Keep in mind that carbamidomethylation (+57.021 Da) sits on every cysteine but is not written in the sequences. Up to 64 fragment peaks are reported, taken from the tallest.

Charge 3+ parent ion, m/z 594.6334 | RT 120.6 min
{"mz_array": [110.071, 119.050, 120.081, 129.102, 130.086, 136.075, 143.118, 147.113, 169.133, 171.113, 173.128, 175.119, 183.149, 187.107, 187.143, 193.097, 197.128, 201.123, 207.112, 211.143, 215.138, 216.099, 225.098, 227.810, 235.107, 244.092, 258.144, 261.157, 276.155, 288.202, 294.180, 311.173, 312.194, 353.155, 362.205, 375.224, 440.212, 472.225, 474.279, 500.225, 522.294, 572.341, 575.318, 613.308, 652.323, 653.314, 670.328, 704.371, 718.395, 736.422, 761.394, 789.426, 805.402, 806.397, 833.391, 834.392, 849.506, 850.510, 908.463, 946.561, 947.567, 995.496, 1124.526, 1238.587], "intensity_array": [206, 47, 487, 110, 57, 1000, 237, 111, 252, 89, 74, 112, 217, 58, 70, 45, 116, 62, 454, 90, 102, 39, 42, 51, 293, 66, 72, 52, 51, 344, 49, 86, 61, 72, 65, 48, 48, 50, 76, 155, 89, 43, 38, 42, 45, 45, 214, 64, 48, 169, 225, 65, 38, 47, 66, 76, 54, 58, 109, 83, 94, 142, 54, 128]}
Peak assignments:
m/z 175.119: y1+ +R
m/z 288.202: y2+ +L
m/z 704.371: y6+
m/z 761.394: y7+ +G
m/z 908.463: y8+ +F
m/z 995.496: y9+ +S
m/z 1124.526: y10+ +E
m/z 1238.587: y11+ +N
m/z 235.107: b2+ +AY
m/z 207.112: a2+
m/z 169.133: internal PV-CO
m/z 183.149: internal LP-CO
m/z 197.128: internal PV
m/z 211.143: internal LP
m/z 216.099: internal NE-CO
m/z 244.092: internal NE
m/z 311.173: internal PVN
m/z 440.212: internal PVNE
m/z 120.081: F immonium
m/z 136.075: Y immonium
Likeliest peptide: AYLPVNESFGFTAD[Dehydrated]LR
Chance of being right: 45%
Other possibilities: AYLPVNESFGFT[Dehydrated]ADLR (prob. 40%)
The doubt is over which residue is modified.
Species: Mus musculus; Measured neutral mass: 1780.878 Da

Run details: Taxonomy: Mus musculus. Proteolysis: trypsin. The spectra come from Orbitrap Exploris 480, and fragmentation was by HCD.